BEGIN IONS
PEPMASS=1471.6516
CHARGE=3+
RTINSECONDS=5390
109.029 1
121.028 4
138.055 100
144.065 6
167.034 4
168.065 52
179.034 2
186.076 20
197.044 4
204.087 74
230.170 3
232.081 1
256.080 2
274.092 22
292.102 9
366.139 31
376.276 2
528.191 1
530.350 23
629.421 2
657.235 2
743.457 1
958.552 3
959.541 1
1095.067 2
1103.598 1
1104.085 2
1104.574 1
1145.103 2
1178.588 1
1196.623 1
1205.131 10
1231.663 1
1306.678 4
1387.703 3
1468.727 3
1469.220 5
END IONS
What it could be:
  [+229.1629]-N[+2204.7724]SSLC[+57.0215]ALC[+57.0215]IGSANVPGK[+229.1629] as its M+2 isotope (90%)
Molecular formula: C171[13C]8H298N30[15N]2O90S2; Calculated mass: 4409.9376 Da; Intensity explained: 93%; Bond coverage: 6 of 16; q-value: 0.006; Neutral mass: 4411.933 Da (M+2 peak); Residues whose order the peaks leave open: N1-L7, C8-I9, G10-A12, P15-G16
Fragment ions: oxonium HexNAc fragment = 138.055, oxonium HexNAc fragment = 144.065, oxonium HexNAc-2H2O = 168.065, oxonium HexNAc-H2O = 186.076, oxonium HexNAc = 204.087, whole tag = 230.170, oxonium NeuAc-H2O = 274.092, oxonium NeuAc = 292.102, oxonium HexHexNAc = 366.139, y1 = 376.276, oxonium Hex2HexNAc = 528.191, y3 = 530.350, y4 = 629.421, oxonium HexHexNAcNeuAc = 657.235, y5 = 743.457, y8 = 958.552, Y0^2+ = 1103.598, Y1^2+ = 1205.131, y10 = 1231.663, Y2^2+ = 1306.678, Y3^2+ = 1387.703, Y4^2+ = 1468.727, Y4^2+ iso1 = 1469.220

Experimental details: Organism: Canis lupus familiaris. The study profiles cerebrospinal fluid proteins in dogs with intervertebral disc herniation and in healthy control dogs, to find disease-related proteins and pathways. Nine affected and six healthy dogs were labelled with TMT 10-plex across two multiplexed experiments, each including a pooled internal standard. Metabolomics was done separately. Experimental condition: material: cerebrospinal fluid; multiplexed groups: intervertebral disc herniation and healthy control, with pooled internal standard. Cleaved with trypsin. What were the spectra measured on? Q Exactive Plus.